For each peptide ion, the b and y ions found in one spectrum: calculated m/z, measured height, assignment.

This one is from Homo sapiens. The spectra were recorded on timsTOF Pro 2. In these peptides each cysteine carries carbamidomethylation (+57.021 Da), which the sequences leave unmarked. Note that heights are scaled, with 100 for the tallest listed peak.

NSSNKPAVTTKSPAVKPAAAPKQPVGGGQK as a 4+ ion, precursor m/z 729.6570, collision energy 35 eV
202.082: 42.8 [b_2]
321.682: 57.2 [y_7++]
403.157: 51.4 [b_4]
446.236: 23.0 [y_5]
449.759: 40.1 [y_9++]
450.233: 33.9 [b_9++]
498.285: 100.0 [y_10++]
533.804: 48.2 [y_11++]
564.804: 7.8 [b_11++]
569.322: 58.3 [y_12++]
604.841: 40.5 [y_13++]
608.320: 63.4 [b_12++]
642.357: 75.9 [y_7]
653.367: 75.1 [y_14++]
656.846: 52.9 [b_13++]
692.365: 47.9 [b_14++]
699.342: 32.7 [b_7]
717.415: 35.0 [y_15++]
741.899: 37.0 [b_15++]
766.949: 41.2 [y_16++]
770.416: 77.8 [y_8]
798.410: 38.1 [b_8]
802.468: 46.7 [y_17++]
805.947: 92.2 [b_16++]
850.994: 60.7 [y_18++]
894.510: 64.2 [y_19++]
898.510: 19.1 [y_9]
899.458: 49.0 [b_9]
958.557: 55.7 [y_20++]
961.029: 38.9 [b_20++]
995.563: 33.5 [y_10]
1000.506: 28.4 [b_10]
1059.605: 52.1 [y_22++]
1066.600: 21.4 [y_11]
1073.603: 29.2 [b_22++]
1128.601: 35.8 [b_11]
1137.632: 21.4 [b_23++]
1137.637: 14.0 [y_12]
1193.184: 23.0 [y_25++]
1208.675: 24.5 [y_13]
1215.633: 38.9 [b_12]
1305.727: 41.6 [y_14]
1433.822: 18.3 [y_15]
1532.891: 9.3 [y_16]

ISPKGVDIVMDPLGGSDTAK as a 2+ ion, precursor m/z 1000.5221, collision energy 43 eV
319.198: 98.0 [y_3]
582.361: 55.5 [b_6]
635.299: 41.3 [y_7]
697.388: 52.9 [b_7]
810.472: 35.5 [b_8]
845.436: 100.0 [y_9]
909.540: 76.1 [b_9]
960.463: 54.8 [y_10]
1040.581: 29.0 [b_10]
1091.504: 35.5 [y_11]
1155.608: 63.2 [b_11]
1190.572: 37.4 [y_12]
1418.683: 14.2 [y_14]
1422.766: 27.7 [b_14]

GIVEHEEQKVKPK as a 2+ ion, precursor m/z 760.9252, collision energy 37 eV
244.166: 97.7 [y_2]
372.261: 100.0 [y_3]
599.424: 50.8 [y_5]
665.325: 78.0 [b_6]
727.482: 68.9 [y_6]
794.368: 85.6 [b_7]
856.525: 43.2 [y_7]
985.568: 35.6 [y_8]
1050.521: 67.4 [b_9]
1122.627: 47.7 [y_9]
1277.685: 69.7 [b_11]

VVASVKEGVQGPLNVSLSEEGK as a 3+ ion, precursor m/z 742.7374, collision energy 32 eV
199.144: 73.4 [b_2]
357.213: 75.5 [b_4]
462.219: 57.6 [y_4]
499.287: 56.1 [b_10++]
527.798: 68.4 [b_11++]
549.251: 69.0 [y_5]
576.325: 85.6 [b_12++]
586.812: 100.0 [y_11++]
615.322: 97.9 [y_12++]
662.336: 77.7 [y_6]
689.888: 73.4 [b_14++]
713.419: 54.0 [b_7]
739.422: 46.0 [b_15++]
749.368: 68.4 [y_7]
770.441: 41.7 [b_8]
782.938: 61.9 [b_16++]
821.918: 47.5 [y_16++]
848.436: 57.6 [y_8]
869.509: 67.6 [b_9]
885.965: 52.5 [y_17++]
962.479: 55.4 [y_9]
979.015: 43.9 [y_19++]
997.568: 37.4 [b_10]
1014.534: 51.8 [y_20++]
1054.589: 63.3 [b_11]
1064.068: 69.0 [y_21++]
1075.563: 22.3 [y_10]
1172.616: 70.5 [y_11]
1229.637: 66.2 [y_12]
1357.696: 16.6 [y_13]

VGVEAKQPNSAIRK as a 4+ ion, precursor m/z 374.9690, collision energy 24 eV
416.298: 74.0 [y_3]
487.335: 97.4 [y_4]
541.285: 76.6 [b_11++]
556.830: 41.6 [y_10++]
574.367: 100.0 [y_5]
688.410: 100.0 [y_6]
785.463: 96.1 [y_7]
913.521: 71.4 [y_8]

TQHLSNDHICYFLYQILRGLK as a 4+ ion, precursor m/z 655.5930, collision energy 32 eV
230.114: 100.0 [b_2]
317.218: 51.0 [y_3]
350.247: 89.4 [y_6++]
367.172: 59.6 [b_3]
414.277: 85.4 [y_7++]
467.212: 93.4 [b_8++]
480.257: 24.5 [b_4]
495.808: 85.4 [y_8++]
586.404: 67.5 [y_5]
603.770: 62.3 [b_10++]
625.885: 72.9 [y_10++]
685.301: 81.4 [b_11++]
699.488: 42.4 [y_6]
707.416: 58.3 [y_11++]
758.836: 67.5 [b_12++]
787.432: 53.0 [y_12++]
796.358: 43.7 [b_7]
815.378: 74.9 [b_13++]
827.546: 80.8 [y_7]
843.974: 77.5 [y_13++]
896.909: 40.4 [b_14++]
970.017: 32.4 [y_15++]
990.609: 31.8 [y_8]
1046.501: 92.7 [b_9]
1070.554: 49.0 [y_17++]
1103.693: 48.3 [y_9]
1180.584: 74.2 [b_19++]
1250.762: 44.4 [y_10]

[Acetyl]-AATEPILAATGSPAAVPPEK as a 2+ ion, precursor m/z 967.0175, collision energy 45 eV
470.261: 100.0 [y_4]
512.235: 35.0 [b_5]
625.319: 8.7 [b_6]
711.404: 92.2 [y_7]
738.403: 77.7 [b_7]
808.456: 58.3 [y_8]
809.440: 55.3 [b_8]
880.477: 55.3 [b_9]
895.488: 15.5 [y_9]
952.510: 8.7 [y_10]
981.525: 35.0 [b_10]
1053.557: 94.2 [y_11]
1124.595: 49.5 [y_12]
1195.632: 48.5 [y_13]
1421.800: 19.4 [y_15]

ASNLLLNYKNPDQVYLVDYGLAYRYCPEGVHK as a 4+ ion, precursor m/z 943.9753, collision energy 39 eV
386.203: 100.0 [b_4]
440.262: 61.8 [y_4]
499.287: 66.7 [b_5]
612.372: 26.6 [b_6]
666.357: 47.3 [y_6]
672.351: 49.8 [b_12++]
726.414: 40.1 [b_7]
736.381: 58.9 [b_13++]
746.872: 28.5 [y_12++]
775.383: 47.8 [y_13++]
785.915: 51.7 [b_14++]
856.914: 50.7 [y_14++]
867.446: 55.6 [b_15++]
889.478: 44.0 [b_8]
914.428: 60.9 [y_15++]
923.989: 58.0 [b_16++]
963.962: 24.2 [y_16++]
973.523: 51.2 [b_17++]
1020.504: 42.0 [y_17++]
1102.036: 58.0 [y_18++]
1112.568: 44.0 [b_19++]
1131.616: 5.3 [b_10]
1151.570: 45.4 [y_19++]
1215.599: 59.4 [y_20++]
1321.639: 51.7 [y_22++]
1343.695: 14.0 [b_12]
1379.652: 36.7 [y_11]
1570.822: 4.3 [b_14]

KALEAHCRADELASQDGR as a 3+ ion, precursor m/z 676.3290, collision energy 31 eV
232.140: 74.9 [y_2]
442.266: 86.8 [b_4]
519.269: 100.0 [b_9++]
562.258: 71.5 [y_5]
576.783: 82.1 [b_10++]
633.295: 35.1 [y_6]
641.304: 44.4 [b_11++]
697.846: 48.3 [b_12++]
733.364: 33.1 [b_13++]
746.379: 44.4 [y_7]
757.842: 70.8 [y_13++]
793.360: 6.0 [y_14++]
857.882: 51.7 [y_15++]
875.422: 43.7 [y_8]
898.423: 72.2 [b_16++]
914.424: 55.0 [y_16++]
949.942: 55.0 [y_17++]
990.449: 55.0 [y_9]
1037.531: 30.5 [b_9]

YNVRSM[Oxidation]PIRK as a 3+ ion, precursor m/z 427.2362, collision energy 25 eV
452.263: 91.9 [y_7++]
501.797: 100.0 [y_8++]
513.351: 26.1 [y_4]
558.819: 93.2 [y_9++]
620.315: 78.9 [b_5]
767.350: 46.0 [b_6]

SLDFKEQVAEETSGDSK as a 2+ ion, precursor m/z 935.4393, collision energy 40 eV
463.219: 70.8 [b_4]
493.225: 66.0 [y_5]
594.273: 56.6 [y_6]
720.356: 79.2 [b_6]
723.316: 79.2 [y_7]
923.395: 45.3 [y_9]
947.483: 100.0 [b_8]
1147.563: 62.3 [b_10]
1276.606: 62.3 [b_11]
1407.660: 29.2 [y_13]

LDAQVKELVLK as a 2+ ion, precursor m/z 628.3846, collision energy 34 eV
229.118: 25.2 [b_2]
260.197: 28.9 [y_2]
300.155: 7.7 [b_3]
359.265: 38.9 [y_3]
428.214: 25.2 [b_4]
472.349: 42.6 [y_4]
527.282: 70.1 [b_5]
601.392: 52.7 [y_5]
655.377: 24.2 [b_6]
729.487: 54.7 [y_6]
784.420: 30.9 [b_7]
828.555: 100.0 [y_7]
897.504: 32.5 [b_8]
956.614: 26.5 [y_8]
996.572: 44.3 [b_9]
1027.651: 36.6 [y_9]
1109.656: 61.1 [b_10]
1142.678: 21.8 [y_10]

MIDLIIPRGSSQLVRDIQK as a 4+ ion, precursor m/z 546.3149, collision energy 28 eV
245.132: 26.7 [b_2]
473.243: 26.0 [b_4]
742.421: 100.0 [y_13++]
758.452: 19.9 [y_6]
798.963: 46.6 [y_14++]
840.485: 28.1 [b_15++]
855.505: 17.8 [y_15++]
912.047: 48.4 [y_16++]
969.560: 37.0 [y_17++]